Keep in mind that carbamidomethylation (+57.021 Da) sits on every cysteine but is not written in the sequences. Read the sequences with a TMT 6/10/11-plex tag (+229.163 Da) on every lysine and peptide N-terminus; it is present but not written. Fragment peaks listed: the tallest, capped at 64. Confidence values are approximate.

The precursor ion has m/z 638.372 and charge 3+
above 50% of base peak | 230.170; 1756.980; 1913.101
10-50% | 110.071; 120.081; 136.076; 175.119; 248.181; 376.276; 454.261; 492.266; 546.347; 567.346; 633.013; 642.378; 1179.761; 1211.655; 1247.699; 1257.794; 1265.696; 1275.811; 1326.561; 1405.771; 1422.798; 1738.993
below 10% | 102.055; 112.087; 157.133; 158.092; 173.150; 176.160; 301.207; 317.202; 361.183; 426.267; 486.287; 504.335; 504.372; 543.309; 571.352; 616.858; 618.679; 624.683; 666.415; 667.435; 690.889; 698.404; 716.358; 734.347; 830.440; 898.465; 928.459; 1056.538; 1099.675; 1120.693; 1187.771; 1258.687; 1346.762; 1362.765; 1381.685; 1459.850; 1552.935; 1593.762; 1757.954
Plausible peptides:
* SHLVGVKPFEADR - secure
Monoisotopic mass: 1912.0936 Da
Share of listed intensity explained: 45%
Measured neutral mass: 1912.094 Da
Fragment assignments: 1913.101 -> precursor, 230.170 -> whole tag, 175.119 -> y1, 110.071 -> Imm-H, 454.261 -> b2, 120.081 -> Imm-F, 567.346 -> b3, 1179.761 -> b7, 1247.699 -> y9, 1738.993 -> b12, 734.347 -> y6, 1346.762 -> y10, 361.183 -> y3, 1459.850 -> y11, 317.202 -> b1, 102.055 -> Imm-E, 666.415 -> b4, 112.087 -> Imm-R-NH3, 1552.935 -> b10, 158.092 -> y1-NH3, 426.267 -> a2

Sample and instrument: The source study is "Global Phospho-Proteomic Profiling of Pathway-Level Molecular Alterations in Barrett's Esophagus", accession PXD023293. The sample was prepared from Homo sapiens. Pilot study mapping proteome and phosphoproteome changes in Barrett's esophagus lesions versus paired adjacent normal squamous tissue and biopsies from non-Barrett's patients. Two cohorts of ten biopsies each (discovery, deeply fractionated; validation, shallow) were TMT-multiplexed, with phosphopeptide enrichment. Experimental condition: material: esophageal biopsy; multiplexed: Barrett's esophagus, paired adjacent normal and non-Barrett's control biopsies. Digestion of the proteins employed trypsin. Spectra were acquired on Q Exactive HF-X. These are deconvoluted peaks, so an ion of higher charge, the precursor included, can appear at its 1+ m/z.